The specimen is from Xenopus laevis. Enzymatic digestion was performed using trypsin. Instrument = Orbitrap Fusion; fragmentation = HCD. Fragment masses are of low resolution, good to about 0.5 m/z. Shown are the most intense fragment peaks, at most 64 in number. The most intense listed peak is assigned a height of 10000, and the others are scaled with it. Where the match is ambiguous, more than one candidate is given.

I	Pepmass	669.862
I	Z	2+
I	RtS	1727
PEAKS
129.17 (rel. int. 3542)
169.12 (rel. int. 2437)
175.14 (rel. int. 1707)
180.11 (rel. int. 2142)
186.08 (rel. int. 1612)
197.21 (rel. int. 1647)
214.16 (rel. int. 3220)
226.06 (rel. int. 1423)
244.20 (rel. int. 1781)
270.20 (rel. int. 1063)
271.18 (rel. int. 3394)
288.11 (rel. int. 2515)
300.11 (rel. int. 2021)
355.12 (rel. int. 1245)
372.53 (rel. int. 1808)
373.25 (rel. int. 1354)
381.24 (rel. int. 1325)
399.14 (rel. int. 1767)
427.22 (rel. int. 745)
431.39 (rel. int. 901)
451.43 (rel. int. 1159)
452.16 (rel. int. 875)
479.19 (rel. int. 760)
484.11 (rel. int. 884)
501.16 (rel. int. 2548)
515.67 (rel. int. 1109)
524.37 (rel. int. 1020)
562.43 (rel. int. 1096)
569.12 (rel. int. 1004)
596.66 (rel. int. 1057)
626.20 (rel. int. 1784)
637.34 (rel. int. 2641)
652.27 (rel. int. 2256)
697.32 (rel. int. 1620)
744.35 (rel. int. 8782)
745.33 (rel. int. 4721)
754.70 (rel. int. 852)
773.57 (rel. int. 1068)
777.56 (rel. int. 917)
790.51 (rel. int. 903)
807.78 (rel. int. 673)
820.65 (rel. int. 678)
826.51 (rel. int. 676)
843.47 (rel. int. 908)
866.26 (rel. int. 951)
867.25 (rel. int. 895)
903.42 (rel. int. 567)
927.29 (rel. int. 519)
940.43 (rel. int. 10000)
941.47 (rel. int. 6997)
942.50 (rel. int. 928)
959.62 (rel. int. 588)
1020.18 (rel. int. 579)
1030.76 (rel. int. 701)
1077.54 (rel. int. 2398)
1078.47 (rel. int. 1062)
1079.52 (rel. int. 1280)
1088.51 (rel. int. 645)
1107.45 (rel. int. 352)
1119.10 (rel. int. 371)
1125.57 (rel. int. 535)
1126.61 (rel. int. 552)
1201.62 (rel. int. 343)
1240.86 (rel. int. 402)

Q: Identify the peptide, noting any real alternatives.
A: {"VNGQPVPFQQPK": "confident"}

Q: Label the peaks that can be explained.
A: 129.17 is y1-H2O; 186.08 is a2; 197.21 is b2-NH3; 214.16 is b2; 226.06 is y2-H2O; 244.20 is y2; 271.18 is b3; 381.24 is b4-H2O; 399.14 is b4; 479.19 is b5-NH3; 744.35 is y6; 745.33 is y6 13C; 826.51 is y7-NH3; 843.47 is y7; 940.43 is y8; 941.47 is y8 13C; 1077.54 is b10-H2O; 1078.47 is b10-H2O 13C; 1125.57 is y10

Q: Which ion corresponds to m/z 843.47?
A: m/z 843.47 represents y7, namely the last 7 residues (VPFQQPK), charge 1+.

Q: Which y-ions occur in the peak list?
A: y2, y6, y7, y8 and y10.

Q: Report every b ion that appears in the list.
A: b2, b3 and b4.